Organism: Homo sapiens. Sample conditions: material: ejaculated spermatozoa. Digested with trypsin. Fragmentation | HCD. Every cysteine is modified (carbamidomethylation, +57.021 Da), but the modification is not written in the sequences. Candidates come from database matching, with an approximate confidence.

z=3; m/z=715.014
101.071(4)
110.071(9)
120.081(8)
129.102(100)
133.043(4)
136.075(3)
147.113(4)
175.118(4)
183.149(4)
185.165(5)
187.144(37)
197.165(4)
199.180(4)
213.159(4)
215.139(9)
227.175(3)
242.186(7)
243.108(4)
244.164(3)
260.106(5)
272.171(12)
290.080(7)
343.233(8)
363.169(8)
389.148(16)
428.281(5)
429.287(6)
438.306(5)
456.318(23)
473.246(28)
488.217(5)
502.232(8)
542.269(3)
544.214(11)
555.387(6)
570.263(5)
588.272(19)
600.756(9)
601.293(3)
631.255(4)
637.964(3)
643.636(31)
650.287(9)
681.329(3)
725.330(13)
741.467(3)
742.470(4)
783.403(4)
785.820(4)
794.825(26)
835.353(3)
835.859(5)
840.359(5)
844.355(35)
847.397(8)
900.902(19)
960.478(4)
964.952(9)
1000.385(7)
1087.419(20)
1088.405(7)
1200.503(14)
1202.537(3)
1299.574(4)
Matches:
1) TLKIVCEVLSCDHN(deam)GGSPR (prob. 99%)
Modifications: deamidation on N14
Formula: C88H147N27O31S2
Share of listed intensity explained: 70%
Bond coverage: 15 of 18
Taxon: Homo sapiens
Annotation: y1 at 175.118, y2 at 272.171, y5 at 473.246, y6 at 588.272, y7 at 725.330, y7²⁺ at 363.169, y8 at 840.359, y9 at 1000.385, y10 at 1087.419, y10²⁺ at 544.214, y11 at 1200.503, y11²⁺ at 600.756, y12 at 1299.574, y12²⁺ at 650.287, y14²⁺ at 794.825, y15²⁺ at 844.355, y16²⁺ at 900.902, y17²⁺ at 964.952, y17³⁺ at 643.636, y18³⁺ at 681.329, b2 at 215.139, b3 at 343.233, b4 at 456.318, b5 at 555.387, y6-H2O at 570.263, y14-H2O²⁺ at 785.820, y15-H2O²⁺ at 835.353, b4-H2O at 438.306, a2 at 187.144, int(IV-CO) at 185.165, int(IV) at 213.159, int(LK) at 242.186, int(VC) at 260.106, int(CE) at 290.080, int(VCE) at 389.148, int(VCEV) at 488.217, int(IVCE) at 502.232, H immonium at 110.071, C(cam) immonium at 133.043, y15-H2O²⁺+i at 835.859